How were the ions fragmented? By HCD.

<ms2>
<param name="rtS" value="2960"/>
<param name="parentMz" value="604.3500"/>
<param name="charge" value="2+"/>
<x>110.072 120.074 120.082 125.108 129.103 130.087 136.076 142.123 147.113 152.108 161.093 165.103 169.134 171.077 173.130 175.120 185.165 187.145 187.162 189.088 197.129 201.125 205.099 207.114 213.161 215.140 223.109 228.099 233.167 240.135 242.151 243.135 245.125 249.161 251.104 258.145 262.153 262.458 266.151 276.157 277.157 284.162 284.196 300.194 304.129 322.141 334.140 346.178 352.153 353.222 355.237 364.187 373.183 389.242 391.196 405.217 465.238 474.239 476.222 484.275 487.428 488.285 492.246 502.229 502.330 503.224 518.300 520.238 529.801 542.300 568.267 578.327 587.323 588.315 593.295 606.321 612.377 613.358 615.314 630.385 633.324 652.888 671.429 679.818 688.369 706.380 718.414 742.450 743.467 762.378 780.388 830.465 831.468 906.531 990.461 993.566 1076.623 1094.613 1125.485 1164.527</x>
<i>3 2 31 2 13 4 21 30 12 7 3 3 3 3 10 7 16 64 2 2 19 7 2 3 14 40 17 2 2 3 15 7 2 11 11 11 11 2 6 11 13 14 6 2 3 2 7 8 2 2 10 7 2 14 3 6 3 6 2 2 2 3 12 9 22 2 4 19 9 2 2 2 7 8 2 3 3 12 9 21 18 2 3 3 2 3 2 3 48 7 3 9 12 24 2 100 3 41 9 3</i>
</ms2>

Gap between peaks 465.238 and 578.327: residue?
The step is 113.089; leucine or isoleucine (L/I) has residue mass 113.084 and matches it.

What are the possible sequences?
1. ITSYLQLIEK	90%

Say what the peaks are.
129.103 [y1-H2O+]; 130.087 [y1-NH3+]; 136.076 [imm. Y]; 147.113 [y1+]; 161.093 [int TS-CO]; 171.077 [int TS-H2O]; 187.145 [a2+]; 189.088 [int TS]; 197.129 [b2-H2O+]; 215.140 [b2+]; 223.109 [int SY-CO]; 242.151 [int LQ]; 243.135 [int IE]; 249.161 [int YL-CO]; 251.104 [int SY]; 258.145 [y2-H2O+]; 276.157 [y2+]; 277.157 [int YL]; 284.162 [b3-H2O+]; 334.140 [int TSY-H2O]; 346.178 [int SYL-H2O]; 352.153 [int TSY]; 355.237 [int LQL]; 364.187 [int SYL]; 389.242 [y3+]; 405.217 [int YLQ]; 465.238 [b4+]; 484.275 [int QLIE]; 488.285 [y8-H2O++]; 492.246 [int SYLQ]; 502.330 [y4+]; 518.300 [int YLQL]; 578.327 [b5+]; 612.377 [y5-H2O+]; 613.358 [y5-NH3+]; 630.385 [y5+]; 688.369 [b6-H2O+]; 706.380 [b6+]; 743.467 [y6+]; 906.531 [y7+]; 993.566 [y8+]; 1094.613 [y9+]

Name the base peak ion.
m/z 993.566 is identified as y8+, representing the last 8 residues (SYLQLIEK), charge 1+.

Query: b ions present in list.
b2, b4, b5 and b6.

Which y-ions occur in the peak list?
y1, y2, y3, y4, y5, y6, y7, y8 and y9.

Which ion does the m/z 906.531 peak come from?
The signal at m/z 906.531 corresponds to y7+, namely the last 7 residues (YLQLIEK), charge 1+.